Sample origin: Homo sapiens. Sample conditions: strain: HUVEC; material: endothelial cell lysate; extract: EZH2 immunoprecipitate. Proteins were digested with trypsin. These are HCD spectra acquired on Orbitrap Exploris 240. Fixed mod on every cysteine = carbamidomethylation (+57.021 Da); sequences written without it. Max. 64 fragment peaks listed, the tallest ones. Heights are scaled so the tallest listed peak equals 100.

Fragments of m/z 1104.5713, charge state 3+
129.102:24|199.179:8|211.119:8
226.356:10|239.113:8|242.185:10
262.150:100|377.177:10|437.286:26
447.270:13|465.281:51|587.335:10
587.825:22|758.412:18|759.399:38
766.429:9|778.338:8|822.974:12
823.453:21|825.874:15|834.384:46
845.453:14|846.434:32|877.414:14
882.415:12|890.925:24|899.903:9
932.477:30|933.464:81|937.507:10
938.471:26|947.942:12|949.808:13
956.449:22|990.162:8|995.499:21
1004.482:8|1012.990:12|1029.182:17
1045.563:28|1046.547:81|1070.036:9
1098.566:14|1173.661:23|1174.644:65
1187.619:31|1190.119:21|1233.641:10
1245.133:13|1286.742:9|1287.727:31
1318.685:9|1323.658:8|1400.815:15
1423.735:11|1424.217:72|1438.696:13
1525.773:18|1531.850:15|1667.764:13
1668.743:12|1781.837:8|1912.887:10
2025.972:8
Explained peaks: a2 199.179 | TH-CO internal 211.119 | TH internal 239.113 | IK internal 242.185 | y2 262.150 | y3 377.177 | a4 437.286 | b4-H2O 447.270 | b4 465.281 | y11++ 587.825 | y7 759.399 | y14++ 766.429 | y15++ 822.974 | b7 823.453 | b15-NH3++ 825.874 | b15++ 834.384 | y8 846.434 | b16-NH3++ 882.415 | b16++ 890.925 | y9 933.464 | y17++ 937.507 | b8 938.471 | b17-NH3++ 947.942 | b17++ 956.449 | b9 995.499 | b18-NH3++ 1004.482 | b18++ 1012.990 | y28+++ 1029.182 | y10 1046.547 | precursor-H2O+++ 1098.566 | y11 1174.644 | y22++ 1187.619 | b21++ 1190.119 | b22++ 1233.641 | y23++ 1245.133 | y12 1287.727 | b12 1323.658 | y13 1400.815 | y26++ 1424.217 | b13 1438.696 | b28++ 1525.773 | y14 1531.850 | b15 1667.764
Best hit: IITHPNFN[+0.9840]GNTLDNDIMLIKLSSPATLN[+0.9840]SR
ID confidence: 99%
Mass error: +1.6 ppm
Cleavages seen: 18 of 29
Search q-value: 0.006
Protein match: Trypsin (P00761)
Location: 78-107
Protein's organism: Sus scrofa
Residues the ladder does not order: T3-H4, P5-F7, N10-L12, N14-D15, P24-L27, S29-R30